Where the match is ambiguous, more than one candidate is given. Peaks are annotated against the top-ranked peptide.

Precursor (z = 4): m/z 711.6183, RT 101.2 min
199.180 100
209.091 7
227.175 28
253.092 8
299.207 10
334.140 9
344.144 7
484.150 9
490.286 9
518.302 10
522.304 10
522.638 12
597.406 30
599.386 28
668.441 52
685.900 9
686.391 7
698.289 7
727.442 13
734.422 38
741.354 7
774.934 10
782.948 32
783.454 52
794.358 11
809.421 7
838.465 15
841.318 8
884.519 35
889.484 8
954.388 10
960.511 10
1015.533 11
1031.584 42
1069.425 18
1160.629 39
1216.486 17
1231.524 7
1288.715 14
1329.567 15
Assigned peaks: 597.406 [y5] | 299.207 [y5++] | 668.441 [y6 +A] | 884.519 [y8 +TD] | 1031.584 [y9 +F] | 1160.629 [y10 +E] | 1288.715 [y11 +K] | 774.934 [y13++ +FL] | 227.175 [b2 +II] | 199.180 [a2] | 253.092 [internal HD] | 344.144 [internal VDE]
First choice: IIVDENMHDIDFLKEFTDAPILVR - probable, 90%
Chemical formula: C129H203N31O39S | Precursor error: -4.7 ppm | Matched intensity: 49% | Cleavages seen: 8 of 23 | Species: Nitrospira moscoviensis

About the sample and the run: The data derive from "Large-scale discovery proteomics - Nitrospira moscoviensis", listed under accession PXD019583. The sample was obtained from Nitrospira moscoviensis. Sample details: run type: fraction series; strain: M-1; genome: NZ_CP011801.1; material: cells; medium: NOB mineral salts medium with nitrite; setting: membrane bioreactor, steady state; extract: soluble protein fraction, high pH reversed-phase fractionated; fraction: high pH fraction 7. Digestion was done with trypsin. The peptides were measured on Q Exactive.